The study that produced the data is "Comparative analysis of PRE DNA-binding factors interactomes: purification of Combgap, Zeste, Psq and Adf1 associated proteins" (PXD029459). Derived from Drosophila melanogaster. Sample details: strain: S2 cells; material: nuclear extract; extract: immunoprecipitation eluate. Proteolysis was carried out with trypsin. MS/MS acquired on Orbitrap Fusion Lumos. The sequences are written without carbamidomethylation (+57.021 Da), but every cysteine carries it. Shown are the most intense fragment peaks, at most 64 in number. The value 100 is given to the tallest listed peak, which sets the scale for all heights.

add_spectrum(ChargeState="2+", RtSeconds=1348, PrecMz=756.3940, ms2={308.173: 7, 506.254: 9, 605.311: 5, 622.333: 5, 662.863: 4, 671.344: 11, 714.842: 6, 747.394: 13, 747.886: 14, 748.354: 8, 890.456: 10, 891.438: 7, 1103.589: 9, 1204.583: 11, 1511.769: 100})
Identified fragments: 308.173 (b3); 506.254 (y5); 605.311 (b6-NH3); 622.333 (b6); 671.344 (y13++); 747.394 (prec-H2O++); 747.886 (prec-NH3++); 890.456 (y9); 1103.589 (y11)
ID: LGHTNVADVVGTNSK
Conf.: strong
Precursor error: -0.3 ppm | Matched intensity: 38% | Cleavages seen: 5 of 14 | Species: Drosophila melanogaster | Neutral mass: 1510.773 Da